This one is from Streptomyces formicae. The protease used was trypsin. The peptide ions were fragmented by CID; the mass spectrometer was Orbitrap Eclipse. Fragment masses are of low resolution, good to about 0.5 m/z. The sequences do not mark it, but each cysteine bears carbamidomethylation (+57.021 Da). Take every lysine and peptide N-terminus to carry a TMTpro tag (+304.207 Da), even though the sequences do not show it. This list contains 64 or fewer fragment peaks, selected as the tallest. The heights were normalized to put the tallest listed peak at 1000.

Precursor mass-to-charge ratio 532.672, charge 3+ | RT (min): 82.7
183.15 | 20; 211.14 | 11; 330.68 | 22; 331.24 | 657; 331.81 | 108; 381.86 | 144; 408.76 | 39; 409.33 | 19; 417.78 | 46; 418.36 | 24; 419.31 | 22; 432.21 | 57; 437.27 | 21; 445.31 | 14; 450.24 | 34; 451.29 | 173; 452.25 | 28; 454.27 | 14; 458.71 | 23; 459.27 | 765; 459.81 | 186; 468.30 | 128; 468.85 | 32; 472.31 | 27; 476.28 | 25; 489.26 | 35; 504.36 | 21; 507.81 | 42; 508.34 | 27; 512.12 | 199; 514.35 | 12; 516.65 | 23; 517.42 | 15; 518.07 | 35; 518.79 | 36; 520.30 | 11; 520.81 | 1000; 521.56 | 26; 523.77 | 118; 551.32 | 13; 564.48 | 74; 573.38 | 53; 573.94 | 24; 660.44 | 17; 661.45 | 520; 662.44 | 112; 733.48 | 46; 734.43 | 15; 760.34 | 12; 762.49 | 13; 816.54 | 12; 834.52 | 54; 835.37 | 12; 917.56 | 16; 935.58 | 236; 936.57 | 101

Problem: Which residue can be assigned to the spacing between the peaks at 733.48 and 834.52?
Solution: The distance between the peaks is 101.04, which fits the residue mass of threonine (T), 101.05.

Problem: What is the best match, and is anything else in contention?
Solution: ALPFTTPIK (prob. 99%)

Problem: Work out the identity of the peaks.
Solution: 459.27 b6-H2O 2+, 331.24 y3 2+, 661.45 y3, 935.58 b6, 451.29 y1, 381.86 y4 2+, 468.30 b6 2+, 662.44 y3 13C, 936.57 b6 13C, 432.21 y5 2+, 834.52 b5, 573.38 b8 2+, 417.78 b5 2+, 733.48 b4, 507.81 b7-H2O 2+, 408.76 b5-H2O 2+, 489.26 b2, 452.25 y1 13C, 734.43 b4 13C, 762.49 y4, 835.37 b5 13C

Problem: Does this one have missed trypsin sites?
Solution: Zero missed sites.

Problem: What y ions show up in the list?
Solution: y1, y3, y4 and y5.